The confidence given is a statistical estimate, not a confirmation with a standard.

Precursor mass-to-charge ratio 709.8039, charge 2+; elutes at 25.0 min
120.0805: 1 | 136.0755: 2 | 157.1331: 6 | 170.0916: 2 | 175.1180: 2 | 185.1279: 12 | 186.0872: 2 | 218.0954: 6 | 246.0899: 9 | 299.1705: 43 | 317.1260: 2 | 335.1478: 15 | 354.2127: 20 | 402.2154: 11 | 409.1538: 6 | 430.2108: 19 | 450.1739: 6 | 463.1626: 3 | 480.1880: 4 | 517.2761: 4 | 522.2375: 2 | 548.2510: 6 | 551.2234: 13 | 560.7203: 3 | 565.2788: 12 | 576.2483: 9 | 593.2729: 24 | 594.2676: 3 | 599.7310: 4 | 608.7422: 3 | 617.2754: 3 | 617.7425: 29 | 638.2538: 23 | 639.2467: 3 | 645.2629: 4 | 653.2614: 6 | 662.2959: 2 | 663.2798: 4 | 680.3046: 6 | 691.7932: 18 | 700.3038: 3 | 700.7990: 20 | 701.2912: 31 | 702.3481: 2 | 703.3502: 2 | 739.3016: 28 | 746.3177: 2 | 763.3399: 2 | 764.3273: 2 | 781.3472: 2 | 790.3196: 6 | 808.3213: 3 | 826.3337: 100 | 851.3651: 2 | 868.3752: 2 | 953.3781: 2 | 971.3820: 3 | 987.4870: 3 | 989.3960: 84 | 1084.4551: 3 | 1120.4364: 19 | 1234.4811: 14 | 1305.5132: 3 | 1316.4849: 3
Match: LANMYSTSTDC(cam)R [99%]
Formula: C56H91N17O22S2 | Monoisotopic mass: 1417.5966 Da | Error: -2.4 ppm | Backbone bonds with an ion: 11 of 11 | Residues the ladder does not order: none
Annotated peaks:
ion	m/z
y1+	175.1180
y2+	335.1478
y3+	450.1739
y4+	551.2234
y5+	638.2538
y6+	739.3016
y7+	826.3337
y8+	989.3960
y9+	1120.4364
y9++	560.7203
y10+	1234.4811
y10++	617.7425
y11+	1305.5132
y11++	653.2614
b2+	185.1279
b3+	299.1705
b4+	430.2108
b5+	593.2729
b6+	680.3046
b7+	781.3472
b8+	868.3752
b10+	1084.4551
y7-H2O+	808.3213
y8-H2O+	971.3820
y10-H2O++	608.7422
b5-NH3+	576.2483
b6-H2O+	662.2959
b6-NH3+	663.2798
b7-H2O+	763.3399
b7-NH3+	764.3273
b8-NH3+	851.3651
a2+	157.1331
a4+	402.2154
a5+	565.2788
precursor-H2O++	700.7990
precursor-NH3++	701.2912
internal AN	186.0872
internal NM-CO	218.0954
internal NM	246.0899
internal ANM	317.1260
internal NMY	409.1538
internal ANMY	480.1880
Y immonium	136.0755

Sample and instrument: Recorded for this sample: run type: standard. Fragmentation = HCD. Sample: chemically synthesised peptides.